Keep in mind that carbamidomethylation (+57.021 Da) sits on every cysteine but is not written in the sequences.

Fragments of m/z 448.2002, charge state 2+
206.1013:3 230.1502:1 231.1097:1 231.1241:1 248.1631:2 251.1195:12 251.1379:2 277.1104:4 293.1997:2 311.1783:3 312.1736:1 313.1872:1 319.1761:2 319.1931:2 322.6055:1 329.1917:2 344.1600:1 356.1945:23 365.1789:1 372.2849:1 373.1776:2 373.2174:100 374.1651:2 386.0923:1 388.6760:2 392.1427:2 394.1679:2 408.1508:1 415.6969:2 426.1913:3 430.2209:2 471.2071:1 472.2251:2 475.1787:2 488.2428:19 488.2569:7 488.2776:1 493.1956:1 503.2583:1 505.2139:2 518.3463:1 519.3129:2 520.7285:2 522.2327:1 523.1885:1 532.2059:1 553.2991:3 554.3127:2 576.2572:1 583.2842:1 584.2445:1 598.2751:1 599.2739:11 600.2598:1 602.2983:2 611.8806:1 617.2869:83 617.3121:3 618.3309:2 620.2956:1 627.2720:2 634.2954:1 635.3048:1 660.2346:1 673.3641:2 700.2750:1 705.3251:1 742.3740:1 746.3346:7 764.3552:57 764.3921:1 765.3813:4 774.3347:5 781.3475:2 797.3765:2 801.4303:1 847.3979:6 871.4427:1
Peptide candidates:
1) MFEDPTR [good]
Formula: C38H58N10O13S; Intensity explained: 72%; Protein match: Citrate synthase (CCNA_01983, A0A0H3C985); Position in protein: 397-403; Neutral mass: 894.386 Da; Specificity: one end was not made by the enzyme
Matched peaks: 251.1195 a2+, 356.1945 y3-NH3+, 373.2174 y3+, 374.1651 y6-NH3++, 392.1427 int. FED, 408.1508 b3+, 488.2428 y4+, 523.1885 b4+, 599.2739 y5-H2O+, 600.2598 y5-NH3+, 617.2869 y5+, 746.3346 y6-H2O+, 764.3552 y6+

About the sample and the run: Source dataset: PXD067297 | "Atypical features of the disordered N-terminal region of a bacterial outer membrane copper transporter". The sample was taken from Caulobacter vibrioides NA1000. Conditions of this sample: strain: NA1000; medium: PYE. The proteins were cleaved with trypsin. MS used: timsTOF Pro.